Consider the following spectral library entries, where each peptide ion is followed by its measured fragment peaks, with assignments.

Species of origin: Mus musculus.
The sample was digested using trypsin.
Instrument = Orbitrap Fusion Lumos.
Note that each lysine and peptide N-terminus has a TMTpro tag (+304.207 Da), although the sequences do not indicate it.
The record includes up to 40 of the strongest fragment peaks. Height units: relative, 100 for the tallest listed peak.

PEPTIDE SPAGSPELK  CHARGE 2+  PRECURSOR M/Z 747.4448
110.071 53
175.118 35
230.170 84
232.177 22
305.214 92 tag ion
321.209 31
323.223 21
363.175 23
364.253 21 a1
388.289 34
392.246 100 b1
404.282 22
418.298 53
450.316 23
451.320 92 y1
489.335 24
548.373 77
560.337 20 b3
564.404 36 y2
579.360 28
591.287 18
607.410 23
641.373 93
645.425 18
659.408 23
683.411 18
704.388 21 b5
790.500 94 y4
817.473 34
849.467 19
878.361 25
888.506 24
934.556 22 y6
946.517 39
949.495 23
1102.642 74 y8
1332.745 32
1333.748 89
1337.759 69
1475.861 22
Assignment confidence: 0.99

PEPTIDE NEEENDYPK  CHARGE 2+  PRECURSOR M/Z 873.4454
110.071 6
112.652 6
118.308 8
119.892 7
138.055 10
175.119 14
195.433 8
202.398 8
230.170 40
232.176 10
305.214 36 tag ion
310.193 9
323.225 15
328.562 10
419.256 13 b1
436.737 9
449.074 10
451.319 30 y1
507.310 13
548.300 13 b2
548.373 100 y2
599.121 10
599.888 10
677.340 25 b3
711.439 10 y3
806.388 21 b4
855.523 47
921.413 25
1035.457 38 b6
1198.523 23 b7
1274.466 10
1521.752 10
1585.738 14
1590.764 18
1681.927 18
Assignment confidence: 0.99

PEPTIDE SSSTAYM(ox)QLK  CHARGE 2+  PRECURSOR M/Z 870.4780
230.170 29
232.177 10
305.214 33 tag ion
388.288 12
392.246 25 b1
451.320 66 y1
479.279 13 b2
538.316 7 a3
564.404 32 y2
566.311 13 b3
639.362 8 a4
667.358 29 b4
675.435 14 y3-NH3
692.463 22 y3
710.401 9 a5
720.385 10 b5-H2O
722.474 16
738.395 47 b5
775.499 33 y4-CH4SO
806.488 9
815.532 8
873.462 35 a6
901.458 42 b6
912.582 6
938.563 19 y5-CH4SO
984.495 19 b7-CH4SO
1009.618 17
1112.551 27 b8-CH4SO
1176.550 12 b8
1225.639 15 b9-CH4SO
1289.632 7 b9
1371.747 10
1446.782 8
1497.804 9
1514.816 36
1578.820 8
1579.814 17
1583.826 13
1657.937 6
1675.949 100
Assignment confidence: 0.99